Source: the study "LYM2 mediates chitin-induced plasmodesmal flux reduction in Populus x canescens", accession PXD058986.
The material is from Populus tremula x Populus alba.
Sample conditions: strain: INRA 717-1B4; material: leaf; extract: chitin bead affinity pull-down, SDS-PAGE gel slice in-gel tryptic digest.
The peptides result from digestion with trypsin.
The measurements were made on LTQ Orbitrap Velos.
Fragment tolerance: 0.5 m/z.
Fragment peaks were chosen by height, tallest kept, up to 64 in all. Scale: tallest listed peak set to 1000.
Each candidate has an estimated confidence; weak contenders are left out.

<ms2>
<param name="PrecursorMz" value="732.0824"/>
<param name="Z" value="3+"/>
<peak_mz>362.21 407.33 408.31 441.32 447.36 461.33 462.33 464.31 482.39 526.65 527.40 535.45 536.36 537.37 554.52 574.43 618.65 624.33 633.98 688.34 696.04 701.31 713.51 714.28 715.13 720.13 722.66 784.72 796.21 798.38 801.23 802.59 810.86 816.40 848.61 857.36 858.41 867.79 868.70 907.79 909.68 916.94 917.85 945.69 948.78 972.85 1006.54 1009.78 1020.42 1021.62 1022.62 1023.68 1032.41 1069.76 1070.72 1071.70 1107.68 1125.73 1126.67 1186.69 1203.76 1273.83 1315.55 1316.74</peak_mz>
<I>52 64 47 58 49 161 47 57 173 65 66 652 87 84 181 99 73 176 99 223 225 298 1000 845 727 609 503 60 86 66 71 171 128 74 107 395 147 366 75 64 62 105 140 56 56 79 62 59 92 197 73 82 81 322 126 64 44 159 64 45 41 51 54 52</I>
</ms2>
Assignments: 362.21 y3 +NTK, 461.33 y4 +V, 574.43 y5 +L, 802.59 y7 +DL, 1069.76 y10 +PGL, 535.45 y10(2+), 857.36 y17(2+), 482.39 b5, 1125.73 b12, 810.86 b17(2+), 867.79 b18(2+) +L, 916.94 b19(2+) +V, 1032.41 y21-H2O(2+), 464.31 b5-H2O, 1107.68 b12-H2O, 554.52 b12-H2O(2+), 462.33 y4+i, 1070.72 y10+i, 1126.67 b12+i
Peptide candidates:
1) LTGPIPVSTGTTPGLDLLVNTK [90%]
Mass error: -0.1 ppm; Explained intensity: 32%; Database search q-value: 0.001; Order taken from the database: L1-I5, P6-T12, P13-L15, D16-L17, N20-K22